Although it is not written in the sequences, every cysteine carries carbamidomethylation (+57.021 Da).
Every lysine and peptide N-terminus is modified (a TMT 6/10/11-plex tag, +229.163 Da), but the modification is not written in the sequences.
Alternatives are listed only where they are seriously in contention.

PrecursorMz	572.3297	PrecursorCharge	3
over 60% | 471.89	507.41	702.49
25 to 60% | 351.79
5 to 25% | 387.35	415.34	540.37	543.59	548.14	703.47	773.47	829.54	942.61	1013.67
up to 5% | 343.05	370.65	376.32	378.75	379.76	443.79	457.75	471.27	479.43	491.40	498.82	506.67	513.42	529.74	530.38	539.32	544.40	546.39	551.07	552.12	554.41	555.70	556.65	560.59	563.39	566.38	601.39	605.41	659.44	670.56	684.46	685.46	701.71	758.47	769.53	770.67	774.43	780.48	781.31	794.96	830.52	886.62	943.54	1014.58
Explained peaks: y4^2+ 351.79, y1 376.32, y5^2+ 387.35, b6^2+ 415.34, y6^2+ 443.79, b7^2+ 471.89, y7^2+ 479.43, y2 491.40, b8^2+ 507.41, y9-H2O^2+ 563.39, y3 605.41, y4-NH3 685.46, y4 702.49, y4 isotope 703.47, b5 758.47, y5 773.47, y5 isotope 774.43, b6 829.54, b6 isotope 830.52, b7 942.61, b7 isotope 943.54, b8 1013.67, b8 isotope 1014.58
Potential peptides:
1. DINSVAIAPNDK (confidence 0.99)
Explained intensity: 84% | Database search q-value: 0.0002 | Species: Homo sapiens | Order not fixed by the main ion series: D1-V5

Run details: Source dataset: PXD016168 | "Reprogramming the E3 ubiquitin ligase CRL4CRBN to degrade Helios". Taxon: Homo sapiens. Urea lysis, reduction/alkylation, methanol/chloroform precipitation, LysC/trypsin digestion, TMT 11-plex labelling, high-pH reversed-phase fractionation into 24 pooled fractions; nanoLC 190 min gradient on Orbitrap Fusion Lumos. Sample conditions: run type: fraction series; strain: Jurkat; material: cells; health: T-cell acute lymphoblastic leukemia cell line; time: 4 hours; tmt channels: vehicle (DMSO) x3, ALV1 1 µM, ALV2 1 µM; fraction: 16. The proteins had been digested by trypsin. Mass spectrometer Orbitrap Fusion Lumos, fragmentation CID. MS2 resolution: low (0.5 m/z tolerance).